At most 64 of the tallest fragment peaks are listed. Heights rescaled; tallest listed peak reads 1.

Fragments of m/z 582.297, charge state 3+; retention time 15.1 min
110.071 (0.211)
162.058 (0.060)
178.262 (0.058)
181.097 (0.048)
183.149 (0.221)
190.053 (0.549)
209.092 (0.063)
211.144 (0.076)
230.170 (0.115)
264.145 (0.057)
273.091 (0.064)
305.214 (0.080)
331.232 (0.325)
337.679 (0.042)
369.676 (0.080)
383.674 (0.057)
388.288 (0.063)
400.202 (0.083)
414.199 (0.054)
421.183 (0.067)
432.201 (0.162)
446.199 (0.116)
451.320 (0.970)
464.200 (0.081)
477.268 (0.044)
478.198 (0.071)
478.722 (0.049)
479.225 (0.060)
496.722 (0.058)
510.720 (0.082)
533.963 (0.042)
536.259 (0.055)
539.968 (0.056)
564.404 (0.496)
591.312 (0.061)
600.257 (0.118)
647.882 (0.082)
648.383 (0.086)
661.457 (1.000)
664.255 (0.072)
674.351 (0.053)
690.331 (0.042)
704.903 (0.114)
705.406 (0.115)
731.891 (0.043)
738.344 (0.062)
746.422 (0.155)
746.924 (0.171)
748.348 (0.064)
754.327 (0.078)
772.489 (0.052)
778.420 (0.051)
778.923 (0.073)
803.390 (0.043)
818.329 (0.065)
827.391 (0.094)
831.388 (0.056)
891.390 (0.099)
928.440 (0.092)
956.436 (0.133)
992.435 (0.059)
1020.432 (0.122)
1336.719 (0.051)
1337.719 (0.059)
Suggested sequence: [Acetyl]-M[Oxidation]M[Oxidation]NGRPGHEPLK[TMTpro], probability 99%
Calculated monoisotopic mass: 1743.8721 Da
Matched intensity: 70%
Bond coverage: 9 of 11
Protein: NADH dehydrogenase [ubiquinone] 1 subunit C2 (Ndufc2, Q9CQ54)
Location: 1-12
Organism: Mus musculus
Order not fixed by the main ion series: G4-R5, P6-G7
Assigned peaks:
ion	m/z
y3+	661.457
y1+	451.320
b1+	190.053
y2+	564.404
y3++	331.232
internal PL-CO	183.149
imm H	110.071
y11-CH4SO++ isotope	746.924
y11-CH4SO++	746.422
b9-CH4SO+	1020.432
b5-CH4SO+	600.257
y10++ isotope	705.406
y10++	704.903
b8-CH4SO+	891.390
y9++ isotope	648.383
y9++	647.882
tag ion	305.214
b7-CH4SO+	754.327
internal PL	211.144
y11++ isotope	778.923
b5+	664.255
b8++	478.198
internal PGHE	421.183
b7+	818.329
b2-CH4SO+	273.091
a1+	162.058
y4-H2O+	772.489
y11++	778.420

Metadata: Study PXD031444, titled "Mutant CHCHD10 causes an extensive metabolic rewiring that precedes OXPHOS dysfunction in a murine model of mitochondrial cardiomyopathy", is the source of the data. The sample analysed here came from Mus musculus. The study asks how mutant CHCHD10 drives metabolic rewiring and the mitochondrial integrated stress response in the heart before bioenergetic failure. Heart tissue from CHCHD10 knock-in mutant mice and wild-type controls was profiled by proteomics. Recorded for this sample: material: heart. Proteolysis: trypsin. Spectra were recorded on Orbitrap Fusion Lumos using HCD fragmentation.